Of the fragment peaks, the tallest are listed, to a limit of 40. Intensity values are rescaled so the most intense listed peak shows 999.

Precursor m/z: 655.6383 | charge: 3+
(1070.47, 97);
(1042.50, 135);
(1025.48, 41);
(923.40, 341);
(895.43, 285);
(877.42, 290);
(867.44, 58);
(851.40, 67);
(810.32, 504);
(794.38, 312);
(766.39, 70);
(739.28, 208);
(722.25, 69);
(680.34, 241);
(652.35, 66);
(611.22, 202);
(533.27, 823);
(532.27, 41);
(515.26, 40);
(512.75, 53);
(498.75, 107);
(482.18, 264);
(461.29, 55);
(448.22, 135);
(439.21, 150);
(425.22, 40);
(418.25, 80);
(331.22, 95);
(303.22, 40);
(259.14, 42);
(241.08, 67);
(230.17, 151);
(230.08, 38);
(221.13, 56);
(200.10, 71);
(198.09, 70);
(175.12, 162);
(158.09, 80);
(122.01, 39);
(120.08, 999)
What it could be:
- (+229.16)-TSDFNTFLAQEGC(+45.99)TR: 0.99
Formula: C80[13C]4H130N21[15N]O28S2; Calculated mass: 1963.8971 Da; Bonds covered: 12 of 14; Measured neutral mass: 1963.893 Da
Annotated peaks:
- y1, 175.12
- y4, 482.18
- y5, 611.22
- y6, 739.28
- y7, 810.32
- y8, 923.40
- y9, 1070.47
- b1, 331.22
- b2, 418.25
- b3, 533.27
- b4, 680.34
- b5, 794.38
- b6, 895.43
- b7, 1042.50
- y1-NH3, 158.09
- y2-NH3, 259.14
- y6-NH3, 722.25
- b3-H2O, 515.26
- b6-H2O, 877.42
- b7-NH3, 1025.48
- a1, 303.22
- a4, 652.35
- a5, 766.39
- a6, 867.44
- int(AQ), 200.10
- immonium F, 120.08
- tag ion, 230.17

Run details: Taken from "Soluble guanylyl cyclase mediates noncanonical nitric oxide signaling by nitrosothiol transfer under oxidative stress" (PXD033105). Organisms in this study: Mus musculus and Rattus norvegicus. Digestion protease: trypsin. Recorded on Q Exactive HF.